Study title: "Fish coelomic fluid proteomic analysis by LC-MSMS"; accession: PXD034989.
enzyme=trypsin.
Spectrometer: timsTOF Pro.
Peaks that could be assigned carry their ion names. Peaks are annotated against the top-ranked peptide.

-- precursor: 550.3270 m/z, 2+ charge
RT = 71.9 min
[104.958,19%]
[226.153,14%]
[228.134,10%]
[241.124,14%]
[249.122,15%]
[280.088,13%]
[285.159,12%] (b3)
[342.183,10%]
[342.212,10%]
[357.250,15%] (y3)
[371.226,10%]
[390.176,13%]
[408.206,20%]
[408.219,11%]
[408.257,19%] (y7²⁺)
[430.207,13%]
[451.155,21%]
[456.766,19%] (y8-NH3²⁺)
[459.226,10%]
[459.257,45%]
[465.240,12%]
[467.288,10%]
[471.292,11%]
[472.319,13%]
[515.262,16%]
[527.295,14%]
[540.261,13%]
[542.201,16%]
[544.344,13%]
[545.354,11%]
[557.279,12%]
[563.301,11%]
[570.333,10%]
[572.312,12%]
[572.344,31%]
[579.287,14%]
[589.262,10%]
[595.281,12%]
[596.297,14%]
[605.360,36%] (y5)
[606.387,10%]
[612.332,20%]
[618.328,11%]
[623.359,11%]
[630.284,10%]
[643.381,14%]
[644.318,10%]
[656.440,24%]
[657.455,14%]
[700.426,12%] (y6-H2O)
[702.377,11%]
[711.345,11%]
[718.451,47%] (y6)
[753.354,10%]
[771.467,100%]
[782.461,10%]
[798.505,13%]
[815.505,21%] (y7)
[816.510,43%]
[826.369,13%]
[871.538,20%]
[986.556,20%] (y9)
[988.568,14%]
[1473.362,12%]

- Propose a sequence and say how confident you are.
  IGNPLTFLPK
Match confidence: 0.98

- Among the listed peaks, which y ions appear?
  y3, y5, y6, y7 and y9.

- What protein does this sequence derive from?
  C3/C5 convertase (LOC109052954, A0A8C2I493, Cyprinus carpio), residues 745 to 754; number of other genes with the same peptide: 11.

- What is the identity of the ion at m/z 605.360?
  The peak at m/z 605.360 is the ion y5, which here means the last 5 residues (TFLPK), charge 1+.

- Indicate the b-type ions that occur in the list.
  b3.